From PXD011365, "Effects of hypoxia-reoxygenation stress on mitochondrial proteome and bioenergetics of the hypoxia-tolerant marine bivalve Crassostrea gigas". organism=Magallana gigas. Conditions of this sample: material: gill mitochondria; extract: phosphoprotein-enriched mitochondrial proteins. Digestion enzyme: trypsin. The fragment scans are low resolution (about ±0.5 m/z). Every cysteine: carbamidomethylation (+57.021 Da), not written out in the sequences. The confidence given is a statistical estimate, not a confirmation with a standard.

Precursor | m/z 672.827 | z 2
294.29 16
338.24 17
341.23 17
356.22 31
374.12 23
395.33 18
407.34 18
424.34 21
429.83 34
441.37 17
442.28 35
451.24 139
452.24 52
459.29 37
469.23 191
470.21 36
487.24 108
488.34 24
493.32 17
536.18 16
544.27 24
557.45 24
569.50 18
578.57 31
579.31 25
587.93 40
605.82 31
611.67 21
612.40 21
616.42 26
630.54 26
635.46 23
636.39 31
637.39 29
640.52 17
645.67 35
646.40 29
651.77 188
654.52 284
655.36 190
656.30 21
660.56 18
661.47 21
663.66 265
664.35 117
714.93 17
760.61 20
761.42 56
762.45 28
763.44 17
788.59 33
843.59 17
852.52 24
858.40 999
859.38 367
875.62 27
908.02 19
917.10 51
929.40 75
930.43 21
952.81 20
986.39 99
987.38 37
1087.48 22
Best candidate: IGSTGAPPQEEMK, 0.99
PTMs: none
Bond coverage: 7 of 12
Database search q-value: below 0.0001
Precursor neutral mass: 1343.639 Da
Residues whose order the peaks leave open: G2-S3, P8-Q9, E10-K13
Peak labels:
* 536.18 = y4+
* 761.42 = y6+
* 858.40 = y7+
* 429.83 = y7++
* 929.40 = y8+
* 986.39 = y9+
* 1087.48 = y10+
* 544.27 = y10++
* 616.42 = y12++
* 487.24 = b6+
* 469.23 = b6-H2O+
* 459.29 = a6+
* 663.66 = precursor-H2O++
* 470.21 = b6-H2O+ M+1
* 488.34 = b6+ M+1
* 762.45 = y6+ M+1
* 859.38 = y7+ M+1
* 930.43 = y8+ M+1
* 987.38 = y9+ M+1